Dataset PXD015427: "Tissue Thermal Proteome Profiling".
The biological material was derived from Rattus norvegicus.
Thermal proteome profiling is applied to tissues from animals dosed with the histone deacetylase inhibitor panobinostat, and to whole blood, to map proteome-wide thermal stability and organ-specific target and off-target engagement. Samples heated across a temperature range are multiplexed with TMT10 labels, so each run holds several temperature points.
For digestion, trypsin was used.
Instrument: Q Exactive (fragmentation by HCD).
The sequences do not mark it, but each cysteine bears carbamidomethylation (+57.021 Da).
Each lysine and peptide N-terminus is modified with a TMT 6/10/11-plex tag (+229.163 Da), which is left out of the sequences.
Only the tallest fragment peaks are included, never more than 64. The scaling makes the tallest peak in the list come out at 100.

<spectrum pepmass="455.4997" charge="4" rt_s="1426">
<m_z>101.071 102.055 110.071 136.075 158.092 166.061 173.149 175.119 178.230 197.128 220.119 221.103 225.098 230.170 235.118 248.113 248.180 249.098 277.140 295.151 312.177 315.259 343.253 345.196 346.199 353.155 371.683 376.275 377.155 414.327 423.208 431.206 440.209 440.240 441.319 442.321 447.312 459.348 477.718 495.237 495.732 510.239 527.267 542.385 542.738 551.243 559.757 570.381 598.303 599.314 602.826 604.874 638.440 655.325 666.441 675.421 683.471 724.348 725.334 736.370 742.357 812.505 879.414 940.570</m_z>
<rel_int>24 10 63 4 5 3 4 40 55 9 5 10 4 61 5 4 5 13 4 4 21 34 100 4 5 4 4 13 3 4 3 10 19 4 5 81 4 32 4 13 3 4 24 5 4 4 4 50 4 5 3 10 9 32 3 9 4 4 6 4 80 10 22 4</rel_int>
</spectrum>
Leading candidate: IVQIEQHSGASQHR [99%]
Modified residues: only the fixed ones
Elemental formula: C74[13C]4H128N25[15N]O24
Bond coverage: 13 of 13
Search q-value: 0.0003
Observed mass: 1817.970 Da
Matched peaks: immonium Q at 101.07; immonium E at 102.06; immonium H at 110.07; y1-NH3+ at 158.09; y1+ at 175.12; int HS at 225.10; tag ion at 230.17; y2-NH3+ at 295.15; y2+ at 312.18; a1+ at 315.26; b1+ at 343.25; int QHS at 353.16; y7++ at 371.68; a2+ at 414.33; y3-NH3+ at 423.21; y8-H2O++ at 431.21; y8++ at 440.21; y3+ at 440.24; b2+ at 442.32; y9-H2O++ at 495.24; y9-NH3++ at 495.73; y4-NH3+ at 510.24; y4+ at 527.27; a3+ at 542.39; y10-H2O++ at 559.76; b3+ at 570.38; y5+ at 598.30; b9-NH3++ at 602.83; y6+ at 655.33; b4-NH3+ at 666.44; b4+ at 683.47; y7-H2O+ at 724.35; y7-NH3+ at 725.33; y7+ at 742.36; b5+ at 812.51; y8+ at 879.41; b6+ at 940.57